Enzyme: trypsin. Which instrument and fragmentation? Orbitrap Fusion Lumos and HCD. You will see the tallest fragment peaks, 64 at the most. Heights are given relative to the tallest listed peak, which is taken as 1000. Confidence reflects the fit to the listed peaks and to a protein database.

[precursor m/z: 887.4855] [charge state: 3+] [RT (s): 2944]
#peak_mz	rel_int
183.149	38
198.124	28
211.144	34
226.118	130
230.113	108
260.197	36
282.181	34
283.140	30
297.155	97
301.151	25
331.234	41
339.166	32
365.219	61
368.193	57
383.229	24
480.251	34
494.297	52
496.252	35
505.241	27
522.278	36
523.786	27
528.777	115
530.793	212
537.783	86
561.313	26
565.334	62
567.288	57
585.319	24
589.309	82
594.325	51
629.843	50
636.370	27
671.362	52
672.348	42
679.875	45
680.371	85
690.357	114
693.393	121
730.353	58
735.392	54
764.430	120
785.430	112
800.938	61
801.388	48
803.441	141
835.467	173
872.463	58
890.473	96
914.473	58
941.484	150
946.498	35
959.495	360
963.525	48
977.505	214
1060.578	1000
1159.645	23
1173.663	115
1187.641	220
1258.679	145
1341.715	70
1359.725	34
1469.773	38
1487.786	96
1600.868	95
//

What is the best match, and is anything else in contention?
(pyro)-QLNIHTISSPLATQLPQAAGAAYALK (prob. 99%)

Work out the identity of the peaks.
183.15 -> int PL-CO | 198.12 -> int PQ-CO | 211.14 -> int PL | 226.12 -> int PQ | 230.11 -> int TQ | 260.20 -> y2 | 282.18 -> int PLA | 283.14 -> int ATQ-H2O | 297.16 -> int PQA | 301.15 -> int ATQ | 331.23 -> y3 | 339.17 -> b3 | 368.19 -> int PQAA | 383.23 -> int PLAT | 480.25 -> b9-H2O++ | 494.30 -> y4 | 496.25 -> int PQAAGA | 522.28 -> y11-NH3++ | 528.78 -> b10-H2O++ | 530.79 -> y11++ | 537.78 -> b10++ | 561.31 -> a5 | 565.33 -> y5 | 585.32 -> b11-H2O++ | 589.31 -> b5 | 594.33 -> b11++ | 629.84 -> b12++ | 636.37 -> y6 | 671.36 -> b13-H2O++ | 672.35 -> b6-H2O | 680.37 -> b13++ | 690.36 -> b6 | 693.39 -> y7 | 735.39 -> b14-H2O++ | 764.43 -> y8 | 785.43 -> b7-H2O | 800.94 -> b15++ | 803.44 -> b7 | 835.47 -> y9 | 872.46 -> b8-H2O | 890.47 -> b8 | 946.50 -> y10-NH3 | 959.50 -> b9-H2O | 963.53 -> y10 | 977.51 -> b9 | 1060.58 -> y11 | 1159.65 -> a11 | 1173.66 -> y12 | 1187.64 -> b11 | 1258.68 -> b12 | 1341.72 -> b13-H2O | 1359.73 -> b13 | 1469.77 -> b14-H2O | 1487.79 -> b14 | 1600.87 -> b15

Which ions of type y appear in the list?
y2, y3, y4, y5, y6, y7, y8, y9, y10, y11 and y12.

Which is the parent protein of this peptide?
2-oxoisovalerate dehydrogenase subunit alpha (CTHT_0043530, G0S8V2, Chaetomium thermophilum), residues 204 to 229.